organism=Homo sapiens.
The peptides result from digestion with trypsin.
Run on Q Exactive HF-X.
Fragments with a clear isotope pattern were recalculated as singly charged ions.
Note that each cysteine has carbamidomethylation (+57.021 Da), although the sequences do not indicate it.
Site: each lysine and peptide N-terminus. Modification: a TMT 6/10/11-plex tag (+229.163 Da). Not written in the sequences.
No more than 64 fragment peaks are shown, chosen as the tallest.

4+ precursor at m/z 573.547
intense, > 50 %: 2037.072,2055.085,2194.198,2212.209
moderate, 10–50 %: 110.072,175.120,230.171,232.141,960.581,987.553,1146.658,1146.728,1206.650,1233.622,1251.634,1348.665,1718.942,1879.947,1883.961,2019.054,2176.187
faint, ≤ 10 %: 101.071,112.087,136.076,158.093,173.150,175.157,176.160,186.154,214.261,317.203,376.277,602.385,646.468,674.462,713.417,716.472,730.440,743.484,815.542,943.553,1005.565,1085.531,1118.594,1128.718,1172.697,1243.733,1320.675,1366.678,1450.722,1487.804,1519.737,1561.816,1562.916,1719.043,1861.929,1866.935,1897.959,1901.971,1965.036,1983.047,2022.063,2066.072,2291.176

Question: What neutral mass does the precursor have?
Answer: The neutral mass is 2290.159 Da, from (m/z − 1.00728) × 4.

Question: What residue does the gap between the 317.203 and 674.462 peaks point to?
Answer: The separation is 357.259, consistent with lysine (K) with a TMT 6/10/11-plex tag at residue mass 357.258.

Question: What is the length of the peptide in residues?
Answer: Residue count: 13.

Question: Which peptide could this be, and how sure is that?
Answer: SKS[Phospho]EDMDNVQSKR
Confidence: very high, 99%
Close rivals: none in contention

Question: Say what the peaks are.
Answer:
230.171 → tag ion
960.581 → y6
1233.622 → b7-H3PO4
175.120 → y1
1206.650 → y8
987.553 → b5-H3PO4
743.484 → b3-H3PO4
602.385 → y3-NH3
646.468 → a2
730.440 → y4-NH3
674.462 → b2
101.071 → Q immonium
2291.176 → parent
112.087 → R-NH3 immonium
1085.531 → b5
158.093 → y1-NH3
1450.722 → y10
1519.737 → y11-H3PO4
943.553 → y6-NH3
1118.594 → b6-H3PO4
317.203 → b1

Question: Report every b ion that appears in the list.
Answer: b1, b2 and b5.